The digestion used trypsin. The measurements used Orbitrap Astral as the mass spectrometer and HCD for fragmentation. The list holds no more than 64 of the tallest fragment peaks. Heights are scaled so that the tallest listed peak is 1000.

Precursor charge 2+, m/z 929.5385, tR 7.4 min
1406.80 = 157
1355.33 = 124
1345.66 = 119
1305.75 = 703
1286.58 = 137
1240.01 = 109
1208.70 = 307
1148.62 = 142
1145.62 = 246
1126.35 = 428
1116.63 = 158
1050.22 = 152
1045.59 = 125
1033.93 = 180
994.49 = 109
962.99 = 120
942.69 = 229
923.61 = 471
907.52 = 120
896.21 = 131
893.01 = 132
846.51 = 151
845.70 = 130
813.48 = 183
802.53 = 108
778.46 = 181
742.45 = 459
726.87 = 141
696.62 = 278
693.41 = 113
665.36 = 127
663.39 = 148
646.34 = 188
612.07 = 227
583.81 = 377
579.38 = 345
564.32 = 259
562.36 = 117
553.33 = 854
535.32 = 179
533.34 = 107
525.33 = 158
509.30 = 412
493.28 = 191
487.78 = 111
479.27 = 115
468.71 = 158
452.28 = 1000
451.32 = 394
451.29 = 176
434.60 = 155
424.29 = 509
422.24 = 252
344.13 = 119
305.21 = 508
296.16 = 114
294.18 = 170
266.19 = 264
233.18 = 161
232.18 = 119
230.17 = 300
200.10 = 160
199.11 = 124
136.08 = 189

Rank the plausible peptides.
#1 [TMTpro]-FTPPVQAAYQK[TMTpro] [0.99]

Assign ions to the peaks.
451.32 y1, 579.38 y2, 742.45 y3, 813.48 y4, 1208.70 y8, 1305.75 y9, 1406.80 y10, 452.28 b1, 553.33 b2, 846.51 b5, 1045.59 b7, 1116.63 b8, 562.36 y2-NH3, 535.32 b2-H2O, 424.29 a1, 525.33 a2, 199.11 TP internal, 200.10 QA internal, 294.18 PPV internal, 296.16 TPP internal, 422.24 PPVQ internal, 493.28 PPVQA internal, 564.32 PPVQAA internal, 136.08 imm. Y, 305.21 whole tag

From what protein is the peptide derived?
Hemoglobin subunit beta (HBB, P68871), residues 123 to 133.

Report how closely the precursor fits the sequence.
Computed m/z 929.5396, giving -1.1 ppm error.

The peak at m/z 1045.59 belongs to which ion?
Ion: b7. m/z: 1045.59. Corresponds to the first 7 residues (FTPPVQA), charge 1+.